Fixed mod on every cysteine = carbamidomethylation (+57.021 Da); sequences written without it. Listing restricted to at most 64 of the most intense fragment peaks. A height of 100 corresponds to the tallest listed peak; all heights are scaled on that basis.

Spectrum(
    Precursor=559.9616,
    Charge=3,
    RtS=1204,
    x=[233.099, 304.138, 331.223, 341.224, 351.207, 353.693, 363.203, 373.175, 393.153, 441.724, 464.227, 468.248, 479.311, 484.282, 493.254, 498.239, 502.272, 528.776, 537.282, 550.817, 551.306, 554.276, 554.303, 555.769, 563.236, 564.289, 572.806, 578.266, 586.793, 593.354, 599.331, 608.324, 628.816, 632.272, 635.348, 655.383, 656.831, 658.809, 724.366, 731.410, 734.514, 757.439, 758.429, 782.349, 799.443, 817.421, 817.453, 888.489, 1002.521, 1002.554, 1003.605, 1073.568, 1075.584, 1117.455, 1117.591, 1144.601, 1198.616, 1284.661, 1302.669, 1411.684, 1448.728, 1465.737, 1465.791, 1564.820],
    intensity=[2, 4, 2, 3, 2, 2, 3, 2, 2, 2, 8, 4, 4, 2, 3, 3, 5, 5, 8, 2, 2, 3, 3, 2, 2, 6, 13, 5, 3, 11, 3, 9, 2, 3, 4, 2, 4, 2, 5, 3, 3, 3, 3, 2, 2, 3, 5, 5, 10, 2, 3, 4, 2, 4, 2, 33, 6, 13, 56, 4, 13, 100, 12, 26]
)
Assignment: LVYSAAANASHNKGFK (99%)
Theoretical neutral mass: 1676.8635 Da | Precursor mass error: -0.3 ppm | Matched intensity: 72% | Backbone bonds with an ion: 12 of 15 | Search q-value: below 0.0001
Annotation: y3 at 351.207, y4 at 479.311, y9-NH3 2+ at 493.254, y10-NH3 2+ at 528.776, y10 2+ at 537.282, prec-NH3 3+ at 554.303, y11-NH3 2+ at 564.289, y11 2+ at 572.806, y5 at 593.354, y12 2+ at 608.324, y14-H2O 2+ at 724.366, y7-H2O at 799.443, y7 at 817.453, y8 at 888.489, y9 at 1002.521, y10 at 1073.568, y11 at 1144.601, y12-NH3 at 1198.616, y13-H2O at 1284.661, y13 at 1302.669, y14-NH3 at 1448.728, y14 at 1465.737, y15 at 1564.820

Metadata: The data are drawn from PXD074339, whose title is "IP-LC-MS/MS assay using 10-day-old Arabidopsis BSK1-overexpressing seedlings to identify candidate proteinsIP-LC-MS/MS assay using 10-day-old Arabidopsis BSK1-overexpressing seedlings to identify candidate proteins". The sample was obtained from Arabidopsis thaliana. The sample: material: seedlings; time: 10 days; extract: anti-GFP immunoprecipitation. Digestion enzyme: trypsin. The mass spectrometer used was timsTOF Pro, with CID as the fragmentation method.